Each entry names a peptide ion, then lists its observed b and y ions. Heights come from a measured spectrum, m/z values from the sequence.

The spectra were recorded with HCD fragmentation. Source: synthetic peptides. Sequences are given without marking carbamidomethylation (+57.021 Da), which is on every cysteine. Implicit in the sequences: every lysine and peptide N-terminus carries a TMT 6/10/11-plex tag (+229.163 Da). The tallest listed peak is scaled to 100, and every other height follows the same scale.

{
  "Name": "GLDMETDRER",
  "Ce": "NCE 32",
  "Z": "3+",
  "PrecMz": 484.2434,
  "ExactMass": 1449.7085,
  "peaks": [[175.119, 20, "y1"], [230.635, 39, "y3++"], [287.192, 2, "b1"], [288.148, 2, "y4++"], [304.162, 5, "y2"], [338.672, 29, "y5++"], [400.276, 7, "b2"], [403.194, 2, "y6++"], [460.263, 3, "y3"], [468.714, 100, "y7++"], [515.303, 84, "b3"], [526.227, 2, "y8++"], [574.284, 7, "b8++"], [575.290, 2, "y4"], [582.769, 2, "y9++"], [638.806, 17, "b9++"], [646.343, 19, "b4"], [676.337, 1, "y5"], [775.386, 14, "b5"], [991.460, 11, "b7"]]
}

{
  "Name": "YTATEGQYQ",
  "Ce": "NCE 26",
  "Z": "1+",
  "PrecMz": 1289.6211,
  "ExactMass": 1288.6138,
  "peaks": [[310.140, 3, "y2"], [393.234, 11, "b1"], [494.281, 13, "b2"], [495.220, 2, "y4"], [565.318, 22, "b3"], [666.366, 25, "b4"], [725.310, 3, "y6"], [795.409, 65, "b5"], [796.347, 2, "y7"], [852.430, 22, "b6"], [897.395, 7, "y8"], [980.489, 90, "b7"], [1143.552, 100, "b8"]]
}

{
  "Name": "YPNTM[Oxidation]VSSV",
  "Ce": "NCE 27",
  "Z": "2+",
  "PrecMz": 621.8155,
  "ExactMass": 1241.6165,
  "peaks": [[118.086, 7, "y1"], [205.118, 51, "y2"], [292.150, 28, "y3"], [391.219, 7, "y4"], [393.234, 13, "b1"], [604.329, 21, "b3"], [705.377, 37, "b4"], [850.398, 1, "y8"], [852.412, 100, "b5"], [951.481, 66, "b6"], [1038.513, 30, "b7"], [1125.545, 3, "b8"]]
}